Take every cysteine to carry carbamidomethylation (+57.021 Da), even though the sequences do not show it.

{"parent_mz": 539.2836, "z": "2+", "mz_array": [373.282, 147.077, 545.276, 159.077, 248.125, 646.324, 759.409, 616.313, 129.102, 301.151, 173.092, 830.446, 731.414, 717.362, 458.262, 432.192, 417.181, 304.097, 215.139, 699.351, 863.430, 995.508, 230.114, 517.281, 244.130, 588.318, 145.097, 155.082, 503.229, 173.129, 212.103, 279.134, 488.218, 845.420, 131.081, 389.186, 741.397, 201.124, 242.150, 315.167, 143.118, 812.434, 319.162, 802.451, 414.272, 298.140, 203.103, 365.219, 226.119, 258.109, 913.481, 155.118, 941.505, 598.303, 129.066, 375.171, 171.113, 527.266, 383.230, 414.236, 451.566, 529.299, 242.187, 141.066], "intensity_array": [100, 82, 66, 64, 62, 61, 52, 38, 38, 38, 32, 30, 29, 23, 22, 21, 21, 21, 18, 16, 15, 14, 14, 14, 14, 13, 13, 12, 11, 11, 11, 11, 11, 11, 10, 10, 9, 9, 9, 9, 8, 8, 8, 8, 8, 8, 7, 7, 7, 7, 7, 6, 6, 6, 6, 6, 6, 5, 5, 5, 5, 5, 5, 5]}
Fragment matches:
- 129.066: y(2)-H2O
- 147.077: y(2)
- 215.139: b(2)
- 230.114: y(3)-H2O
- 242.150: int. GIA
- 248.125: y(3)
- 301.151: y(4)-H2O
- 304.097: int. DMG
- 319.162: y(4)
- 375.171: int. KDM
- 414.236: y(5)-H2O
- 417.181: int. DMGI
- 432.192: int. KDMG
- 458.262: b(4)
- 646.324: b(6)
- 731.414: a(7)
- 741.397: b(7)-H2O
- 759.409: b(7)
- 802.451: a(8)
- 812.434: b(8)-H2O
- 830.446: b(8)
- 845.420: y(9)-H2O
- 863.430: y(9)
- 913.481: b(9)-H2O
ID: TLKDMGIATGA (0.90)
PTMs: none
Formula: C45H80N12O16S
Theoretical neutral mass: 1076.5536 Da
Precursor mass error: -0.9 ppm
Intensity explained: 46%
Residues the ladder does not order: T1-L2, K3-D4, M5-G6, G10-A11

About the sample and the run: Sample: Caenorhabditis elegans. Sample conditions: strain: syp-4::ha(ie29); gfp::cosa-1(meIs8); genotype: HA-tagged SYP-4, GFP-tagged COSA-1; material: meiotic nuclei from germline; time: young adult (48 hours after L1); medium: peptone-enriched nematode growth medium with E. coli OP50; treatment: bait: anti-HA antibody (SYP-4::HA); extract: anti-HA immunoprecipitation, in-gel digestion. Proteolytic enzyme: chymotrypsin.